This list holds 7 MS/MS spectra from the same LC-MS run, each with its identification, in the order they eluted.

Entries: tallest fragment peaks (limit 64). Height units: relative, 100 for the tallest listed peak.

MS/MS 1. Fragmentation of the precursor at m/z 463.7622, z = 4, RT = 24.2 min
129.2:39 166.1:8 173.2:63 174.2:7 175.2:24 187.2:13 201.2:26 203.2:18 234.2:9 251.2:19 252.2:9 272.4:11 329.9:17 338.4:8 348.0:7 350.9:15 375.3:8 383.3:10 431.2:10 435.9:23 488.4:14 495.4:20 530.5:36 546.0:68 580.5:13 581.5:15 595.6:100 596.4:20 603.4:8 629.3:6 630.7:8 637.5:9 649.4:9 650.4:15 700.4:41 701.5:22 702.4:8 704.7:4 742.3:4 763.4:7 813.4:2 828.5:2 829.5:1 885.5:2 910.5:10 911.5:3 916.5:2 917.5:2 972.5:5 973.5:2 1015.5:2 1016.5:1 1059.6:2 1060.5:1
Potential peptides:
- LHSLKDVSGSKPDLSLR | near certain
Mass error: -0.9 ppm
Intensity explained: 24%
From protein: Glutaminyl-peptide cyclotransferase (Qpct, Q9CYK2)
Observed mass: 1851.020 Da
Interpreted peaks:
129.2 39 ?
166.1 8 ?
173.2 63 ?
174.2 7 ?
175.2 24 y1
187.2 13 ?
201.2 26 ?
203.2 18 ?
234.2 9 ?
251.2 19 b2
252.2 9 ?
272.4 11 ?
329.9 17 ?
338.4 8 b3
348.0 7 ?
350.9 15 y6^2
375.3 8 y3
383.3 10 ?
431.2 10 ?
435.9 23 ?
488.4 14 y4
495.4 20 ?
530.5 36 y10^2
546.0 68 ?
580.5 13 ?
581.5 15 ?
595.6 100 ?
596.4 20 ?
603.4 8 y5
629.3 6 ?
630.7 8 ?
637.5 9 y12^2
649.4 9 ?
650.4 15 ?
700.4 41 y6
701.5 22 ?
702.4 8 ?
704.7 4 ?
742.3 4 ?
763.4 7 ?
813.4 2 ?
828.5 2 y7
829.5 1 y7 isotope
885.5 2 ?
910.5 10 ?
911.5 3 ?
916.5 2 ?
917.5 2 ?
972.5 5 y9
973.5 2 y9 isotope
1015.5 2 ?
1016.5 1 ?
1059.6 2 y10
1060.5 1 y10 isotope

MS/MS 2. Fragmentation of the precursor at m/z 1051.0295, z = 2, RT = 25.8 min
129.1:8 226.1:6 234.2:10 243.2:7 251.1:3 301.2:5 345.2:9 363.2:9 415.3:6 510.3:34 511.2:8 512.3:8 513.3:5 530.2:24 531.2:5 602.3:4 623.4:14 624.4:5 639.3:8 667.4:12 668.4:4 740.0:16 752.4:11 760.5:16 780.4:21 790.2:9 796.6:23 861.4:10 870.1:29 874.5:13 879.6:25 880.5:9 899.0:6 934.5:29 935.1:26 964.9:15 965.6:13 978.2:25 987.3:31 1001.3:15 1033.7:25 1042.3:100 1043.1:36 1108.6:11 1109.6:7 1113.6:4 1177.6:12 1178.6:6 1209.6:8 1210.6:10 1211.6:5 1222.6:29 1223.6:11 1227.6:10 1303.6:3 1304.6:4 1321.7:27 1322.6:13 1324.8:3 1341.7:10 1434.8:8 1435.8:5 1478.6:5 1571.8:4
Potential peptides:
- TANKDHLVNAYNHLFESK | near certain
Mass error: +2.7 ppm
Intensity explained: 77%
From protein: Peptidyl-prolyl cis-trans isomerase FKBP3 (Fkbp3, Q62446)
Observed mass: 2100.044 Da
Interpreted peaks:
129.1 8 y1-18
226.1 6 ?
234.2 10 y2
243.2 7 ?
251.1 3 ?
301.2 5 ?
345.2 9 y3-18
363.2 9 y3
415.3 6 b4
510.3 34 y4
511.2 8 y4 isotope
512.3 8 b5-18
513.3 5 ?
530.2 24 b5
531.2 5 b5 isotope
602.3 4 ?
623.4 14 y5
624.4 5 y5 isotope
639.3 8 a6
667.4 12 b6
668.4 4 b6 isotope
740.0 16 b13^2
752.4 11 a7
760.5 16 y6
780.4 21 b7
790.2 9 ?
796.6 23 b14^2
861.4 10 b8-18
870.1 29 b15^2
874.5 13 y7
879.6 25 b8
880.5 9 b8 isotope
899.0 6 y15-18^2
934.5 29 b16^2
935.1 26 ?
964.9 15 y16^2
965.6 13 ?
978.2 25 b17^2
987.3 31 ?
1001.3 15 ?
1033.7 25 ?
1042.3 100 precursor-18^2
1043.1 36 ?
1108.6 11 y9
1109.6 7 y9 isotope
1113.6 4 ?
1177.6 12 ?
1178.6 6 ?
1209.6 8 b11-18
1210.6 10 b11-17
1211.6 5 b11-17 isotope
1222.6 29 y10
1223.6 11 y10 isotope
1227.6 10 b11
1303.6 3 y11-18
1304.6 4 y11-17
1321.7 27 y11
1322.6 13 y11 isotope
1324.8 3 b12-17
1341.7 10 b12
1434.8 8 y12
1435.8 5 y12 isotope
1478.6 5 b13
1571.8 4 y13

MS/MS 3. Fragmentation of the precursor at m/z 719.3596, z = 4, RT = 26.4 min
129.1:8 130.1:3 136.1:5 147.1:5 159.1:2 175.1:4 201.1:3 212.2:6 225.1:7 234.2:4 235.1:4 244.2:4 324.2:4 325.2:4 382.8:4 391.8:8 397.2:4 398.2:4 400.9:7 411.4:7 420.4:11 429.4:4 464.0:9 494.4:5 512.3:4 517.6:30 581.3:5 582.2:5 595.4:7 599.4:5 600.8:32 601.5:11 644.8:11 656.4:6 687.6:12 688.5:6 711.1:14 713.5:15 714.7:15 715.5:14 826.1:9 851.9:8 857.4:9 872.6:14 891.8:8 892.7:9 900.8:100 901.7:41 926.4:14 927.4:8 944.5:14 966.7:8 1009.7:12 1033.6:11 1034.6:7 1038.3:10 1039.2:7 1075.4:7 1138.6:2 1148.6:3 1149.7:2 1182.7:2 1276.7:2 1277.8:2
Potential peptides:
- HSVSTSNSGSMPNLAQKDPLRNGVYSK | near certain
Mass error: +0.1 ppm
Intensity explained: 59%
From protein: FERM domain-containing protein 4B (Frmd4b, Q920B0)
Observed mass: 2873.409 Da
Interpreted peaks:
129.1 8 y1-18
130.1 3 ?
136.1 5 imm(Y)
147.1 5 y1
159.1 2 ?
175.1 4 ?
201.1 3 ?
212.2 6 ?
225.1 7 b2
234.2 4 y2
235.1 4 ?
244.2 4 ?
324.2 4 b3
325.2 4 ?
382.8 4 ?
391.8 8 ?
397.2 4 y3
398.2 4 ?
400.9 7 b8^2
411.4 7 b4
420.4 11 ?
429.4 4 b9^2
464.0 9 ?
494.4 5 b5-18
512.3 4 b5
517.6 30 y9^2
581.3 5 b6-18
582.2 5 ?
595.4 7 ?
599.4 5 b6
600.8 32 y16^3
601.5 11 ?
644.8 11 y17^3
656.4 6 ?
687.6 12 ?
688.5 6 ?
711.1 14 ?
713.5 15 b7
714.7 15 ?
715.5 14 ?
826.1 9 ?
851.9 8 y15^2
857.4 9 b9
872.6 14 ?
891.8 8 y16-18^2
892.7 9 ?
900.8 100 y16^2
901.7 41 ?
926.4 14 b10-18
927.4 8 ?
944.5 14 b10
966.7 8 ?
1009.7 12 y18^2
1033.6 11 y9
1034.6 7 y9 isotope
1038.3 10 y19^2
1039.2 7 ?
1075.4 7 b11
1138.6 2 ?
1148.6 3 y10
1149.7 2 y10 isotope
1182.7 2 ?
1276.7 2 y11
1277.8 2 y11 isotope

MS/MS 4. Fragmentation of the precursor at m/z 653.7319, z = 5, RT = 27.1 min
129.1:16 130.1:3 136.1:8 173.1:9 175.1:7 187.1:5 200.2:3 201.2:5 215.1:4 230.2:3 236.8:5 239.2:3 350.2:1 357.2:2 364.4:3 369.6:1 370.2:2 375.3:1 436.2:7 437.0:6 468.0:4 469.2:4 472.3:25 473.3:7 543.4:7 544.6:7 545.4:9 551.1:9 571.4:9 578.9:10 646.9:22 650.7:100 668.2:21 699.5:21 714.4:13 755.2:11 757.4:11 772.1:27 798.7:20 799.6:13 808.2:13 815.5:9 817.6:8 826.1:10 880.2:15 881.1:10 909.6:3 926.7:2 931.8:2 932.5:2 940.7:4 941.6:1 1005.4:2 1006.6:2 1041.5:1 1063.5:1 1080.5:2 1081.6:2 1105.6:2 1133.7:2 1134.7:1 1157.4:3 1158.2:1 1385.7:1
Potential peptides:
- VRTTLKGDQSWITKHDDSEDHTIEPLSR | near certain
Mass error: +1.8 ppm
Intensity explained: 36%
From protein: Zinc finger protein 185 (Zfp185, G5E8W8)
Observed mass: 3263.623 Da
Interpreted peaks:
129.1 16 ?
130.1 3 ?
136.1 8 ?
173.1 9 ?
175.1 7 y1
187.1 5 ?
200.2 3 ?
201.2 5 ?
215.1 4 ?
230.2 3 ?
236.8 5 y4^2
239.2 3 b2-17
350.2 1 ?
357.2 2 ?
364.4 3 ?
369.6 1 ?
370.2 2 ?
375.3 1 y3
436.2 7 b8^2
437.0 6 ?
468.0 4 ?
469.2 4 ?
472.3 25 y4
473.3 7 y4 isotope
543.4 7 a5
544.6 7 ?
545.4 9 ?
551.1 9 y14^3
571.4 9 b5
578.9 10 ?
646.9 22 ?
650.7 100 ?
668.2 21 ?
699.5 21 b6
714.4 13 y6
755.2 11 ?
757.4 11 y13^2
772.1 27 b20^3
798.7 20 ?
799.6 13 ?
808.2 13 b14^2
815.5 9 y7
817.6 8 ?
826.1 10 y14^2
880.2 15 ?
881.1 10 ?
909.6 3 ?
926.7 2 ?
931.8 2 ?
932.5 2 ?
940.7 4 y16^2
941.6 1 ?
1005.4 2 ?
1006.6 2 ?
1041.5 1 ?
1063.5 1 ?
1080.5 2 ?
1081.6 2 ?
1105.6 2 ?
1133.7 2 y19^2
1134.7 1 ?
1157.4 3 b20^2
1158.2 1 ?
1385.7 1 b12

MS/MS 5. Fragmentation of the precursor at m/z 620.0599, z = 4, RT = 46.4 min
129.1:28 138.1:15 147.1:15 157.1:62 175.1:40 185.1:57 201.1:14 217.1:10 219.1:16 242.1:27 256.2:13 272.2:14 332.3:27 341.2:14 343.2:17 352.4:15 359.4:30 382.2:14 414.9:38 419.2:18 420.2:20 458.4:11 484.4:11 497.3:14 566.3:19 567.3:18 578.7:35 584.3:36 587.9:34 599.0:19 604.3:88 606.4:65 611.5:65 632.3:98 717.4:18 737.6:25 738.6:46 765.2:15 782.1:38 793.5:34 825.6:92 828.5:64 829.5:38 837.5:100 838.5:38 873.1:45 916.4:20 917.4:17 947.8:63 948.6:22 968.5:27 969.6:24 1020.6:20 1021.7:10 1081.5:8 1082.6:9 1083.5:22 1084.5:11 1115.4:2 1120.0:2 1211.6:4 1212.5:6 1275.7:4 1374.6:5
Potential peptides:
- SPGTGPSPFSSSLGHINHLGGSLDR | near certain
Mass error: +0.4 ppm
Intensity explained: 56%
From protein: NEDD4-binding protein 3 (N4bp3, Q8C7U1)
Observed mass: 2476.210 Da
Interpreted peaks:
129.1 28 ?
138.1 15 ?
147.1 15 ?
157.1 62 a2 or y1-18
175.1 40 y1
185.1 57 b2
201.1 14 ?
217.1 10 ?
219.1 16 ?
242.1 27 b3
256.2 13 ?
272.2 14 y2-18
332.3 27 ?
341.2 14 b8^2
343.2 17 b4
352.4 15 ?
359.4 30 y7^2
382.2 14 b5-18
414.9 38 b9^2
419.2 18 ?
420.2 20 ?
458.4 11 b10^2
484.4 11 ?
497.3 14 b6
566.3 19 b7-18
567.3 18 ?
578.7 35 ?
584.3 36 b7
587.9 34 b18^3
599.0 19 ?
604.3 88 y6
606.4 65 ?
611.5 65 ?
632.3 98 y18^3
717.4 18 y7
737.6 25 ?
738.6 46 y14^2
765.2 15 y23^3
782.1 38 y15^2
793.5 34 ?
825.6 92 y16^2
828.5 64 b9
829.5 38 b9 isotope
837.5 100 ?
838.5 38 ?
873.1 45 ?
916.4 20 ?
917.4 17 ?
947.8 63 y18^2
948.6 22 ?
968.5 27 y9
969.6 24 ?
1020.6 20 ?
1021.7 10 ?
1081.5 8 y10
1082.6 9 ?
1083.5 22 ?
1084.5 11 ?
1115.4 2 ?
1120.0 2 ?
1211.6 4 ?
1212.5 6 ?
1275.7 4 y12
1374.6 5 ?

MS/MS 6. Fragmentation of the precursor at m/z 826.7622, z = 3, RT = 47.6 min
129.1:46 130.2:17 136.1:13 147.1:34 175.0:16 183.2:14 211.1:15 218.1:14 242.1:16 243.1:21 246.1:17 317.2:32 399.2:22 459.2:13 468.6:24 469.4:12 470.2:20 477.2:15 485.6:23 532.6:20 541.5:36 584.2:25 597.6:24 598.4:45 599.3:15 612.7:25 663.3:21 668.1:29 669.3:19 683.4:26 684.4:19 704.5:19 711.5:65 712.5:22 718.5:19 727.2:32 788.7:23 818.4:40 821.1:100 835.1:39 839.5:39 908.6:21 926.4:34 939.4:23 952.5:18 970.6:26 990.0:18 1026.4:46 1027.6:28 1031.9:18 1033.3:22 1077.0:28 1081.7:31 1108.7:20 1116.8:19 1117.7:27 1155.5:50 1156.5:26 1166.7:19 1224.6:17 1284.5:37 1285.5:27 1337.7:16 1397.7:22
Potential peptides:
- REIAQLKNQLEESEFTCAAAVK | near certain
Mass error: +2.6 ppm
Intensity explained: 52%
From protein: Unconventional myosin-XVIIIa (Myo18a, Q9JMH9)
Observed mass: 2477.265 Da
Interpreted peaks:
129.1 46 a1 or y1-18
130.2 17 ?
136.1 13 ?
147.1 34 y1
175.0 16 ?
183.2 14 ?
211.1 15 ?
218.1 14 ?
242.1 16 ?
243.1 21 ?
246.1 17 y2
317.2 32 y3
399.2 22 b3
459.2 13 y5
468.6 24 ?
469.4 12 ?
470.2 20 b4
477.2 15 b8^2
485.6 23 ?
532.6 20 ?
541.5 36 b9^2
584.2 25 ?
597.6 24 ?
598.4 45 b5
599.3 15 b5 isotope
612.7 25 ?
663.3 21 y7
668.1 29 ?
669.3 19 ?
683.4 26 a6
684.4 19 ?
704.5 19 ?
711.5 65 b6
712.5 22 b6 isotope
718.5 19 ?
727.2 32 b12^2
788.7 23 ?
818.4 40 ?
821.1 100 ?
835.1 39 b14^2
839.5 39 b7
908.6 21 b15^2
926.4 34 ?
939.4 23 y9
952.5 18 ?
970.6 26 ?
990.0 18 ?
1026.4 46 y10
1027.6 28 y10 isotope
1031.9 18 ?
1033.3 22 ?
1077.0 28 ?
1081.7 31 b9 or b19^2
1108.7 20 ?
1116.8 19 ?
1117.7 27 ?
1155.5 50 y11
1156.5 26 y11 isotope
1166.7 19 b21^2 or a10
1224.6 17 ?
1284.5 37 y12
1285.5 27 y12 isotope
1337.7 16 ?
1397.7 22 y13

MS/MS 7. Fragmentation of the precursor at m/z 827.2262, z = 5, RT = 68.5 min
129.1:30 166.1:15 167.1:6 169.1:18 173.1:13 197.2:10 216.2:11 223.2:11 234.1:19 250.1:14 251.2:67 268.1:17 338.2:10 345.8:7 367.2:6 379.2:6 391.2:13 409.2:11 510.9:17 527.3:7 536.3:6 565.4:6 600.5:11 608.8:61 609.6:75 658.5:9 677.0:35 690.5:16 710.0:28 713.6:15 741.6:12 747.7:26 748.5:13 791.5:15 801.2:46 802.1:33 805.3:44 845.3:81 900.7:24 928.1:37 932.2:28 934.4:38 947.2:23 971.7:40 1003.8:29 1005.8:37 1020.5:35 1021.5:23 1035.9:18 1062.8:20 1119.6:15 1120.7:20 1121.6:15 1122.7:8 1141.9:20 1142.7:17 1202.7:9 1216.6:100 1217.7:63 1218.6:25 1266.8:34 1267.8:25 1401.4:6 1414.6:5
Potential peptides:
- LHSAPGLDLSKPLTAEMEHVLYEPSTVPVSQDSSNVRK | very likely
Mass error: -0.0 ppm
Intensity explained: 47%
From protein: Ubiquitin carboxyl-terminal hydrolase 54 (Usp54, Q8BL06)
Observed mass: 4131.095 Da
Interpreted peaks:
129.1 30 y1-18
166.1 15 ?
167.1 6 ?
169.1 18 ?
173.1 13 ?
197.2 10 ?
216.2 11 ?
223.2 11 a2
234.1 19 ?
250.1 14 ?
251.2 67 b2
268.1 17 ?
338.2 10 b3
345.8 7 y6^2
367.2 6 ?
379.2 6 ?
391.2 13 b4-18
409.2 11 b4
510.9 17 y9^2
527.3 7 ?
536.3 6 ?
565.4 6 ?
600.5 11 ?
608.8 61 b12^2 or y11^2
609.6 75 ?
658.5 9 y12^2
677.0 35 b19^3
690.5 16 y6
710.0 28 b20^3
713.6 15 ?
741.6 12 ?
747.7 26 b21^3
748.5 13 ?
791.5 15 b8 or y21^3
801.2 46 y15^2
802.1 33 ?
805.3 44 y7
845.3 81 ?
900.7 24 ?
928.1 37 ?
932.2 28 ?
934.4 38 ?
947.2 23 y17^2
971.7 40 ?
1003.8 29 y18^2
1005.8 37 ?
1020.5 35 y9
1021.5 23 y9 isotope
1035.9 18 ?
1062.8 20 ?
1119.6 15 y10
1120.7 20 b21^2
1121.6 15 ?
1122.7 8 ?
1141.9 20 ?
1142.7 17 ?
1202.7 9 ?
1216.6 100 y11 or b12
1217.7 63 ?
1218.6 25 ?
1266.8 34 b23^2
1267.8 25 ?
1401.4 6 ?
1414.6 5 ?

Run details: The origin of the sample is Mus musculus. Recorded for this sample: strain: TX1072 female embryonic stem cell line or derived clone; material: embryonic stem cell nuclear extract; extract: anti-FLAG immunoprecipitation, on-bead digest. The digestion used trypsin. Mass spectrometer Orbitrap Fusion, fragmentation HCD. Fragment masses are of low resolution, good to about 0.5 m/z.